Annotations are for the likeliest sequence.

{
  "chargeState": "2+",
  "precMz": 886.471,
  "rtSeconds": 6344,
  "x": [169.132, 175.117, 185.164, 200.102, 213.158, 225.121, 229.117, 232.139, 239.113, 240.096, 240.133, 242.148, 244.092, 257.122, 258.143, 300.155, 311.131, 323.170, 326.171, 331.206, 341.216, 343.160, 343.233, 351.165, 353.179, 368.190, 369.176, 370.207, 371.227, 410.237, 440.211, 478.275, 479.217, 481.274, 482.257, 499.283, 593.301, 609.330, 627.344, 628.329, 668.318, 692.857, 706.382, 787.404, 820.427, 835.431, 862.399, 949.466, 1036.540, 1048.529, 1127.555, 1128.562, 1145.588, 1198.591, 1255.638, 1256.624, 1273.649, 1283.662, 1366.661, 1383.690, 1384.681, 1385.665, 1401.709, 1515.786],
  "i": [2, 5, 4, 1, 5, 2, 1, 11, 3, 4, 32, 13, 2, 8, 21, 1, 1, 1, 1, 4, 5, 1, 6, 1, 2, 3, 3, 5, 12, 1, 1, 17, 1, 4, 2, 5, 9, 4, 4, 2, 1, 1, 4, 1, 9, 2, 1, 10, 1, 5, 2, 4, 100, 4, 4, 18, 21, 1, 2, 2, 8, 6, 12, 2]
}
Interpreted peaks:
- y1 +R, 175.117
- y2 +G, 232.139
- y3 +V, 331.206
- y4 +F, 478.275
- y5 +D, 593.301
- y6 +I, 706.382
- y7 +N, 820.427
- y8 +E, 949.466
- y9 +V, 1048.529
- y10 +P, 1145.588
- y11 +Q, 1273.649
- y12 +Q, 1401.709
- b3 +ASV, 258.143
- b4 +L, 371.227
- b5 +Q, 499.283
- b6 +Q, 627.344
- y10-NH3, 1128.562
- y11-H2O, 1255.638
- y11-NH3, 1256.624
- y11-H2O++, 628.329
- y12-H2O, 1383.690
- y12-NH3, 1384.681
- b3-H2O, 240.133
- b5-H2O, 481.274
- b5-NH3, 482.257
- b6-H2O, 609.330
- a4, 343.233
- int VL-CO, 185.164
- int VL, 213.158
- int VE, 229.117
- int LQ, 242.148
- int EN, 244.092
- int QQ, 257.122
- int PVE, 326.171
- int VLQ, 341.216
- int VEN, 343.160
- int LQQ, 370.207
- int PVEN, 440.211
- int PVENID, 668.318
Call: ASVLQQPVENIDFVGR - 99%
Modified residues: none
Elemental formula: C78H126N22O25
Calculated monoisotopic mass: 1770.9264 Da
Matched intensity: 88%
Measured neutral mass: 1770.927 Da
Order taken from the database: A1-V3

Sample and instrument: Protease used: trypsin. Instrument: Q Exactive; fragmentation: HCD.